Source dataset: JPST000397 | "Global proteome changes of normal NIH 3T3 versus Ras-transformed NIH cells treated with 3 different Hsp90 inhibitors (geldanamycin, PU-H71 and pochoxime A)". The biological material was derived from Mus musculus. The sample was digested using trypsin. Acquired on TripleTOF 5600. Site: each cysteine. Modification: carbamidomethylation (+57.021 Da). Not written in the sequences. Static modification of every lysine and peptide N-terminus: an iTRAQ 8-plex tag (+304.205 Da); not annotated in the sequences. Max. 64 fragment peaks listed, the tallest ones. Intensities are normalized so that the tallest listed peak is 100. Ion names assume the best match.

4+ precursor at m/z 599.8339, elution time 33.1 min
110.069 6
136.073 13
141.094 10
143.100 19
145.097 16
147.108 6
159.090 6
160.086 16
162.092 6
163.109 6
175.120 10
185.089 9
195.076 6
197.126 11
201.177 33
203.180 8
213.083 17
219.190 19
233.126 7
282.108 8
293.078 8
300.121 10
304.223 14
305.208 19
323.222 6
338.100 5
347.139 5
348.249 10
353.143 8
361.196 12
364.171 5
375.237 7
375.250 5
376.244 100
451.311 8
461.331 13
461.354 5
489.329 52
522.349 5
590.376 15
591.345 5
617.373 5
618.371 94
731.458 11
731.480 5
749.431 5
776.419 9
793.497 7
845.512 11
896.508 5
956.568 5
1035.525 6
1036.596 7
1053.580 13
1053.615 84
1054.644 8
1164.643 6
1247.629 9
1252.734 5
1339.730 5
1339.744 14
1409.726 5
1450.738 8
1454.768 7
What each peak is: 175.120 y1, 361.196 y2, 793.497 y3, 956.568 y4, 1053.615 y5, 591.345 y6^2, 1252.734 y7, 1339.744 y8, 1454.768 y9, 776.419 y10^2, 376.244 b1, 489.329 b2, 618.371 b3, 731.458 b4, 845.512 b5, 1036.596 y5-NH3, 1164.643 y6-NH3, 348.249 a1, 461.331 a2, 590.376 a3, 282.108 int. PDS-H2O, 300.121 int. PDS, 136.073 imm. Y, 159.090 imm. W
Suggested sequence: AIEINPDSAQPYKWR, very high, 99%
PTMs: only the fixed ones
Formula: C95[13C]14H170N28[15N]2O30
Cleavages seen: 14 of 14
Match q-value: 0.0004
From protein: Hsc70-interacting protein (St13, Q99L47)
Organism: Mus musculus
Measured neutral mass: 2395.306 Da